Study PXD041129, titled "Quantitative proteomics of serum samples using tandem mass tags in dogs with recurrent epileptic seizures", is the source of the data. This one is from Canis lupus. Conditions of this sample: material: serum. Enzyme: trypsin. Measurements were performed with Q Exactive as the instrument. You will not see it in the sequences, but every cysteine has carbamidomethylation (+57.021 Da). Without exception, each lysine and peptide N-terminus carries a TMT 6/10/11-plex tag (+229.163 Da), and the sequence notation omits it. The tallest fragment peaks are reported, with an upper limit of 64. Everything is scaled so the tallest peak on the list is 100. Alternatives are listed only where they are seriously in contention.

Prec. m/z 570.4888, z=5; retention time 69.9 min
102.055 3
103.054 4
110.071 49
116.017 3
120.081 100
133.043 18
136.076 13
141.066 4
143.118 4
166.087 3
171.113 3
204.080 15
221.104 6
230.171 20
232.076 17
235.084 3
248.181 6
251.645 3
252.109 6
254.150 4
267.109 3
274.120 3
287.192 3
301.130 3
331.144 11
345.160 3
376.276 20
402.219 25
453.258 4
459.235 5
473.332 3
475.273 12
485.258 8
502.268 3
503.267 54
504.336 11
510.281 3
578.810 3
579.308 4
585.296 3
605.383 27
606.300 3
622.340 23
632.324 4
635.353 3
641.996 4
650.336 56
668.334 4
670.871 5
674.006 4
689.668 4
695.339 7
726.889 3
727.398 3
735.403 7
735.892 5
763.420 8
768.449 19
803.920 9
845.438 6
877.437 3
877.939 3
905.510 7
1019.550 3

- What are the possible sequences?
  GDVFTCSVM[+15.9949]HEALHNHYTQK 90%

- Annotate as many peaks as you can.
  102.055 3 immonium E
103.054 4 ?
110.071 49 immonium H
116.017 3 ?
120.081 100 immonium F
133.043 18 immonium C(cam)
136.076 13 immonium Y
141.066 4 ?
143.118 4 ?
166.087 3 ?
171.113 3 ?
204.080 15 ?
221.104 6 ?
230.171 20 whole tag
232.076 17 ?
235.084 3 ?
248.181 6 ?
251.645 3 ?
252.109 6 int(HN)
254.150 4 ?
267.109 3 int(HE)
274.120 3 ?
287.192 3 b1
301.130 3 int(HY)
331.144 11 ?
345.160 3 ?
376.276 20 y1
402.219 25 b2
453.258 4 y5++
459.235 5 ?
473.332 3 ?
475.273 12 ?
485.258 8 ?
502.268 3 ?
503.267 54 ?
504.336 11 y2
510.281 3 y6++
578.810 3 y7++
579.308 4 y7++ 13C
585.296 3 y12+++
605.383 27 y3
606.300 3 ?
622.340 23 ?
632.324 4 ?
635.353 3 y8++
641.996 4 ?
650.336 56 ?
668.334 4 ?
670.871 5 y9++
674.006 4 ?
689.668 4 ?
695.339 7 ?
726.889 3 ?
727.398 3 ?
735.403 7 ?
735.892 5 ?
763.420 8 ?
768.449 19 y4
803.920 9 y11++
845.438 6 y12-CH4SO++
877.437 3 y12++
877.939 3 y12++ 13C
905.510 7 y5
1019.550 3 y6

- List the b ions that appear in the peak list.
  b1 and b2.

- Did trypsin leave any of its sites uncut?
  It has none.